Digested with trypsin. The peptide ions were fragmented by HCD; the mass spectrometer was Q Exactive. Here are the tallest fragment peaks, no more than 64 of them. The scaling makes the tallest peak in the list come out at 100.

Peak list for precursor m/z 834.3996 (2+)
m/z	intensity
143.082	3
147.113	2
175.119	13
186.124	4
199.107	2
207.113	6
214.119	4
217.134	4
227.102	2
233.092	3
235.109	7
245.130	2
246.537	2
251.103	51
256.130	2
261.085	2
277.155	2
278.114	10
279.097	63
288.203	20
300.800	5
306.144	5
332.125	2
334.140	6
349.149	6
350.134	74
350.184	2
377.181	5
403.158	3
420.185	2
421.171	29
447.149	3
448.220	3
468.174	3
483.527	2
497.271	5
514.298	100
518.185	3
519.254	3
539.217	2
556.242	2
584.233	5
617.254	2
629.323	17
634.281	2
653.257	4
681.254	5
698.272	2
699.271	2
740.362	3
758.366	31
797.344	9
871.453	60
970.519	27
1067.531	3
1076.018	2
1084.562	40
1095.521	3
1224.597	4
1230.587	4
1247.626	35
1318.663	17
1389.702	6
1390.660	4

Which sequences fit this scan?
DYAAYNVLEDPELR
Confidence in the match: high, 99%

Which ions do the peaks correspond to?
175.12: y1
288.20: y2
514.30: y4
629.32: y5
758.37: y6
871.45: y7
970.52: y8
1084.56: y9
1247.63: y10
1318.66: y11
1389.70: y12
279.10: b2
350.13: b3
421.17: b4
584.23: b5
698.27: b6
797.34: b7
497.27: y4-NH3
740.36: y6-H2O
1067.53: y9-NH3
1230.59: y10-NH3
261.09: b2-H2O
332.13: b3-H2O
403.16: b4-H2O
681.25: b6-NH3
251.10: a2
556.24: a5
143.08: int(AA)
186.12: int(NV-CO)
199.11: int(PE-CO)
207.11: int(YA-CO)
214.12: int(NV)
227.10: int(PE)
235.11: int(YA)
278.11: int(YN)
306.14: int(YAA)
349.15: int(AYN)
377.18: int(YNV)
420.19: int(AAYN)
448.22: int(AYNV)

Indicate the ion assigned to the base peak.
The annotation at m/z 514.298 is y4, which stands for the last 4 residues (PELR), charge 1+.